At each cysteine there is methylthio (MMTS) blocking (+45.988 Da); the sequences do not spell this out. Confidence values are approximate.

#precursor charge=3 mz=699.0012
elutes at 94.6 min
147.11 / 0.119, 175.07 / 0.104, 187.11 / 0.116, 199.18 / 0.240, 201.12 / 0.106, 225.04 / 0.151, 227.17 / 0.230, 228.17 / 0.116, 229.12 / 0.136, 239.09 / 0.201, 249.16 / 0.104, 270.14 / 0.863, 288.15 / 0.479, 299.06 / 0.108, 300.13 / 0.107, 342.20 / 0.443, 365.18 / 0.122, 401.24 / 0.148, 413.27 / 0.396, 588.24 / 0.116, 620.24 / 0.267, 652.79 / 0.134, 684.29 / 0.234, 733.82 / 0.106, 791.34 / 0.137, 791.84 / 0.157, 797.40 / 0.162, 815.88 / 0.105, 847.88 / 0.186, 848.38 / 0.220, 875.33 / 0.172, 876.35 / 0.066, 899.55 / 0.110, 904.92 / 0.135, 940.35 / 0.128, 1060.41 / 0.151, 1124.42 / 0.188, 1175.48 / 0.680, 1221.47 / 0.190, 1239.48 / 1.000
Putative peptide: SSILLDVKPW[Oxidation]DDETDM[Oxidation]AK
Confidence: favoured, 70%
Annotation:
1239.48 y10
270.14 b3-H2O
1175.48 y10-CH4SO
288.15 b3
342.20 int. LLD
620.24 y10++
199.18 int. IL-CO
684.29 y11++
227.17 int. IL
848.38 y14++ 13C
1221.47 y10-H2O
1124.42 y9-H2O
847.88 y14++
791.84 y13++ 13C
401.24 b4
791.34 y13++
229.12 int. LD
940.35 y8
365.18 y3
147.11 y1
228.17 int. VK
588.24 y10-CH4SO++
300.13 int. PW[Oxidation]
733.82 y12++
201.12 y2-NH3
815.88 y14-CH4SO++
175.07 b2
876.35 y8-CH4SO

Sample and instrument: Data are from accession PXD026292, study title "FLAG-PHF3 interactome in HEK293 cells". In terms of species, the sample is from Homo sapiens. Experimental condition: strain: HEK293T; material: cells (anti-FLAG immunoprecipitate); treatment: empty vector control; time: 48 h after transfection; extract: glycine eluate, trypsin digest. Protease used: trypsin. Recorded with HCD fragmentation (instrument: Q Exactive).